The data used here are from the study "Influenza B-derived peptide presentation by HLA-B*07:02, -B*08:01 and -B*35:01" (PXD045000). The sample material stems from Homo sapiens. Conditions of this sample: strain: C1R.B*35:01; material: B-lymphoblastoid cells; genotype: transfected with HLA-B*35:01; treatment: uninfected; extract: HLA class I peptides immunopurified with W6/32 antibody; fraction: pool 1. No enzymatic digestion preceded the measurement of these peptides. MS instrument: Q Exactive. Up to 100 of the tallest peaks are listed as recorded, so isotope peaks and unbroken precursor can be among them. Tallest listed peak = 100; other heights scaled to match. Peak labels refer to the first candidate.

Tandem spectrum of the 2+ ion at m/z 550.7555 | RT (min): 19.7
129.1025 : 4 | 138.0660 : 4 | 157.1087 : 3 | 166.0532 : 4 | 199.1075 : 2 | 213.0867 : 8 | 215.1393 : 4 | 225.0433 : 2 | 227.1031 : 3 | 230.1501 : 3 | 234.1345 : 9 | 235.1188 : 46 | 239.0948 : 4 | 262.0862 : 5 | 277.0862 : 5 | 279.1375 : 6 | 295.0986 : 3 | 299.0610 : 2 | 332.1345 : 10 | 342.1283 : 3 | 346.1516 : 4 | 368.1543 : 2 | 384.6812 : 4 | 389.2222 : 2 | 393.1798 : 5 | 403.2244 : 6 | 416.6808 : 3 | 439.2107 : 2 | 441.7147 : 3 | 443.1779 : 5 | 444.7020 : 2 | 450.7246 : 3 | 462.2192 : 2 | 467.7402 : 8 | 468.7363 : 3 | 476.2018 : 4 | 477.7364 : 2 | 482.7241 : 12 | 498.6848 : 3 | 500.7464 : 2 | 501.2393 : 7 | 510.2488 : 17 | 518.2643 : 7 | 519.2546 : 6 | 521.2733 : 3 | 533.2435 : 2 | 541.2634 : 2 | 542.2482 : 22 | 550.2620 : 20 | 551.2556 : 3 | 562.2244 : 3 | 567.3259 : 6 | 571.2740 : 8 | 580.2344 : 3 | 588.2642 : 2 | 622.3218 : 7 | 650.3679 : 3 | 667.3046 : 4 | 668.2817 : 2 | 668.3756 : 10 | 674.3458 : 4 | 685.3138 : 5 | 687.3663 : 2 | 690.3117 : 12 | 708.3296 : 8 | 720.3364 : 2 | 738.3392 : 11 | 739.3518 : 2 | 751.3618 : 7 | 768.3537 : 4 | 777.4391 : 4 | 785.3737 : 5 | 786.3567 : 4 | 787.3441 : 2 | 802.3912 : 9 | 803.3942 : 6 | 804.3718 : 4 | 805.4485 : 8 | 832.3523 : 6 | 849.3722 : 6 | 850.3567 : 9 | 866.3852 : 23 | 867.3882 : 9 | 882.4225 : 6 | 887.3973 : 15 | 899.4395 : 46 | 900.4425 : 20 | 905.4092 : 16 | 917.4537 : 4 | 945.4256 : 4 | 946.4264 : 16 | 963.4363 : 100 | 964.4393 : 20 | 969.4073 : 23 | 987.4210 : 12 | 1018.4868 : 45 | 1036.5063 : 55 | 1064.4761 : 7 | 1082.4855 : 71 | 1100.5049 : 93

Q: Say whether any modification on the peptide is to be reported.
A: Yes, modified as follows: oxidation on M8.

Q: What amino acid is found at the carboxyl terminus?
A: Leucine or isoleucine, i.e. L/I.

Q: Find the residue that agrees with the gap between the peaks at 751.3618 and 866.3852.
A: Difference 115.0234, in line with aspartate (D) (residue mass 115.0269).

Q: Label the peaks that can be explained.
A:
279.14  y2
393.18  y3
521.27  y4
622.32  y5
751.36  y6
866.39  y7
963.44  y8
235.12  b2
580.23  b5
708.33  b6
969.41  b8
215.14  y2-CH4SO
687.37  y6-CH4SO
802.39  y7-CH4SO
849.37  y7-NH3
899.44  y8-CH4SO
945.43  y8-H2O
332.13  b3-H2O
562.22  b5-H2O
690.31  b6-H2O
346.15  b6-NH3++
905.41  b8-CH4SO
476.20  b8-H2O++
1100.50  precursor
342.13  internal PDE
443.18  internal PDET
571.27  internal PDETK
685.31  internal PDETKN
803.39  y7-CH4SO iso1
867.39  y7 iso1
900.44  y8-CH4SO iso1
964.44  y8 iso1

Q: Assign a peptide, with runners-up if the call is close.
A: HPDETKNM[+15.9949]L
Confidence: 0.99
Other possibilities: n/a